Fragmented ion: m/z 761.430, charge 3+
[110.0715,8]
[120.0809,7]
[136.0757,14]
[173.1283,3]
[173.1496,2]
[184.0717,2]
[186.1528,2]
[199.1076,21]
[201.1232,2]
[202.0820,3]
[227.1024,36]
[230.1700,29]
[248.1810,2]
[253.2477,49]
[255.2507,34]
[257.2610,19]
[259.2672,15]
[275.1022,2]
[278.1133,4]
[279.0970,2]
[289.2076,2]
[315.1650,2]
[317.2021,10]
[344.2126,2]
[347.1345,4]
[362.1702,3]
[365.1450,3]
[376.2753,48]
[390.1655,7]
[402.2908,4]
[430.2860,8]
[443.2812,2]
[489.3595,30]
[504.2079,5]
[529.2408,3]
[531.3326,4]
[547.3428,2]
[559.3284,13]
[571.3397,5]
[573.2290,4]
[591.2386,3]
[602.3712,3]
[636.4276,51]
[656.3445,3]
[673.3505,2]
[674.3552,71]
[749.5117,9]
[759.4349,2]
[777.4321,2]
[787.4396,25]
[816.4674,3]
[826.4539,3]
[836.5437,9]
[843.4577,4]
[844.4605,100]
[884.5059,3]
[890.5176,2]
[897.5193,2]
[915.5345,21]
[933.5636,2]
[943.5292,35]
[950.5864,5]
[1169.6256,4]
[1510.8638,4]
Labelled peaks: [(376.2753, "y1"), (489.3595, "y2"), (636.4276, "y3"), (749.5117, "y4"), (836.5437, "y5"), (950.5864, "y6"), (317.2021, "b1"), (430.2860, "b2"), (559.3284, "b3"), (674.3552, "b4"), (787.4396, "b5"), (844.4605, "b6"), (943.5292, "b7"), (1169.6256, "b9"), (933.5636, "y6-NH3"), (656.3445, "b4-H2O"), (826.4539, "b6-H2O"), (289.2076, "a1"), (402.2908, "a2"), (531.3326, "a3"), (816.4674, "a6"), (915.5345, "a7"), (173.1283, "int SI-CO"), (184.0717, "int NS-H2O"), (199.1076, "int PE-CO"), (201.1232, "int SI"), (202.0820, "int NS"), (227.1024, "int PE"), (278.1133, "int YN"), (315.1650, "int NSI"), (347.1345, "int YNS-H2O"), (365.1450, "int YNS"), (390.1655, "int PEY"), (504.2079, "int PEYN"), (591.2386, "int PEYNS"), (120.0809, "immonium F"), (136.0757, "immonium Y"), (230.1700, "tag ion")]
Proposed peptide: (tmt)-SLEDLGVPEYNSIFLK(tmt) - 99%
Modified residues: a TMT 6/10/11-plex tag on the N-terminus and a TMT 6/10/11-plex tag on K16
Calculated mass: 2281.2611 Da
Matched intensity: 77%
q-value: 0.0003
Protein match: Peptide chain release factor 1 (KIW84_041984, A0A9D5AQ11)
Residues: 446-461
Taxon: Pisum sativum

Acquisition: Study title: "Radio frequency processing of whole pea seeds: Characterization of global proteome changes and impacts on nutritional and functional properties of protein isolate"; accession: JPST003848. Sample organism: Lathyrus oleraceus subsp. oleraceus. Sample conditions: material: seed protein isolate. Protein digestion was performed with trypsin. Spectra were acquired on Q Exactive.